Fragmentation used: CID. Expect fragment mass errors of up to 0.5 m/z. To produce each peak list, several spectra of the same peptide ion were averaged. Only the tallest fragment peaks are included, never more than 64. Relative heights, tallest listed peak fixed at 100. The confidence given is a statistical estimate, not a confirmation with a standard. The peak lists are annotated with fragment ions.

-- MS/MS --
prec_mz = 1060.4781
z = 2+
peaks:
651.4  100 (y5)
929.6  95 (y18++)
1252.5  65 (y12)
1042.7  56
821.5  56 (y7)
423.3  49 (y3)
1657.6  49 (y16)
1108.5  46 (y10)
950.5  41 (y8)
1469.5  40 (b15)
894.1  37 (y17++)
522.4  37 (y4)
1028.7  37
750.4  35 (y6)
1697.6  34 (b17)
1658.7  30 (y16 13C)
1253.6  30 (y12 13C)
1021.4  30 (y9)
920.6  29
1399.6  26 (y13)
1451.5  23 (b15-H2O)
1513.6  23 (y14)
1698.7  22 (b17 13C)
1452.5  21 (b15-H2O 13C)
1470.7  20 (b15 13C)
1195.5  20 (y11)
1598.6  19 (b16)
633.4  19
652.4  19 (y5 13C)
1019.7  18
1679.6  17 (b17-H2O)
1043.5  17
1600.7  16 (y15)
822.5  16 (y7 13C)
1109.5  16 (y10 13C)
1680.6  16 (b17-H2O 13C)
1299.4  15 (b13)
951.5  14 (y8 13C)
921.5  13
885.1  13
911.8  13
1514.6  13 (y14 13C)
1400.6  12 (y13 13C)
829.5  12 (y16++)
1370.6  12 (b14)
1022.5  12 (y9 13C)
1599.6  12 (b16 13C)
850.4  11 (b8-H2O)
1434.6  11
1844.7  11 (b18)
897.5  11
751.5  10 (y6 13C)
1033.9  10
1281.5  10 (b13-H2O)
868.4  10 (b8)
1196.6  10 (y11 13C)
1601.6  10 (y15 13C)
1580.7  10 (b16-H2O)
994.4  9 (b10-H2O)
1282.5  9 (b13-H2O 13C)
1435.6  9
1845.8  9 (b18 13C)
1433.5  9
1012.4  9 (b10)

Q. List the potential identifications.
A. YVAEGSNM(+15.99)GSSAEAVEVFEK [0.99]

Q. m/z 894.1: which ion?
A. Ion y17++ is the peak at m/z 894.1: the last 17 residues (EGSNMGSSAEAVEVFEK), charge 2+.